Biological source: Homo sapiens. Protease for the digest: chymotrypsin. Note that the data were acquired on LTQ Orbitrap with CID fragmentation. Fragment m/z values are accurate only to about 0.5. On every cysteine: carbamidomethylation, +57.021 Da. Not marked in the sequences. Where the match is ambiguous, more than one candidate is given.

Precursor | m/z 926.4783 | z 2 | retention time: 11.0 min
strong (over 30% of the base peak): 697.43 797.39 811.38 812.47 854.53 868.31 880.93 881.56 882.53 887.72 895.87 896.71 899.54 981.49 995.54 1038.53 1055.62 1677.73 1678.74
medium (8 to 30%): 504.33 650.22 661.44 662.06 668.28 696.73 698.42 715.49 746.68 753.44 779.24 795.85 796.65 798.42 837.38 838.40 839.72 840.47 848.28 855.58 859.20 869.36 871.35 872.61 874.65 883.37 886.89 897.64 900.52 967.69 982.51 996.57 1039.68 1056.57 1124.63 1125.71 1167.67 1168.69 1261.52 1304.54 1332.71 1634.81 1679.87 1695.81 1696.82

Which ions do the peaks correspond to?
y4 = 504.33; y7 = 871.35; y9 = 1055.62; y11^2 = 661.44; y13^2 = 746.68; y14^2 = 795.85; b6 = 668.28; b7 = 797.39; b8 = 868.31; b9 = 981.49; b15 = 1677.73; y9-NH3 = 1038.53; b6-H2O = 650.22; b7-H2O = 779.24; b7 isotope = 798.42; b8 isotope = 869.36; b9 isotope = 982.51; y9-NH3 isotope = 1039.68; y9 isotope = 1056.57; b15 isotope = 1678.74

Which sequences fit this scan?
TCVVAHEALPNRVTER
Estimated confidence: very strong, 99%
Next best: none

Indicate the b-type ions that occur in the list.
b6, b7, b8, b9 and b15.